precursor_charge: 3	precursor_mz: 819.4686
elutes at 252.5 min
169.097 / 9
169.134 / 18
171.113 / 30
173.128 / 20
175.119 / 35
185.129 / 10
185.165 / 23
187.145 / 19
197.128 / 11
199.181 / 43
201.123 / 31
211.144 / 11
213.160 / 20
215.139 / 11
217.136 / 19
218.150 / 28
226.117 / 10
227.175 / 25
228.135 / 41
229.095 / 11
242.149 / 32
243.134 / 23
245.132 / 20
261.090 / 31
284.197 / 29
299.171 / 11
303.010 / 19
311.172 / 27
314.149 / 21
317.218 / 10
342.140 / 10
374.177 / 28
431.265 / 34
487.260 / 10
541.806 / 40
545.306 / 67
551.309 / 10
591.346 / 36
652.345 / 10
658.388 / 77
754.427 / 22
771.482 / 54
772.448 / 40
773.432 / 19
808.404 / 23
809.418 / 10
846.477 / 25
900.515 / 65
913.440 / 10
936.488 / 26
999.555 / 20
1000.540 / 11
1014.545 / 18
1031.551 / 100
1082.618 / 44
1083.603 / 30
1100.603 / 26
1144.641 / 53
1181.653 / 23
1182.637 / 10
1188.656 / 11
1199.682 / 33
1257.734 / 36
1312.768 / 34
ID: IGLFGGAGVGK[+42.0106]TVLIMELINNVAK, probability 98%
Molecular formula: C112H190N28O31S
Calculated mass: 2455.3873 Da
Precursor mass error: -1.3 ppm
Protein match: ATP synthase F(1) complex subunit beta, mitochondrial (ATP5F1B, P06576)
Residues the ladder does not order: I1-G2, A7-V9, G10-K11, I19-N21, A23-K24
Annotation: y2 +AK 218.150, y3 +V 317.218, y6 +INN 658.388, y7 +L 771.482, y8 +E 900.515, y9 +M 1031.551, y10 +I 1144.641, y11 +L 1257.734, b2 +IG 171.113, b3 +L 284.197, b4 +F 431.265, b6 +GG 545.306, b9 +AGV 772.448, b11 +GK[+42.0106] 999.555, b12 +T 1100.603, b13 +V 1199.682, b14 +L 1312.768, y2-NH3 201.123, y9-NH3 1014.545, b9-H2O 754.427, b12-H2O 1082.618, b12-NH3 1083.603, b12-H2O++ 541.806, b13-H2O 1181.653, b13-NH3 1182.637, b13-H2O++ 591.346, internal VL-CO 185.165, internal LI-CO 199.181, internal VL 213.160, internal EL-CO 215.139, internal IM-CO 217.136, internal LI 227.175, internal GK[+42.0106] 228.135, internal NN 229.095, internal EL 243.134, internal IM 245.132, internal ME 261.090, internal IME 374.177, internal LIME 487.260

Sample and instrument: The analysed material came from Homo sapiens. The sample: material: high-grade serous ovarian tumour tissue; clinical group: high-grade serous ovarian cancer. Digestion was done with trypsin. Dissociation method: HCD.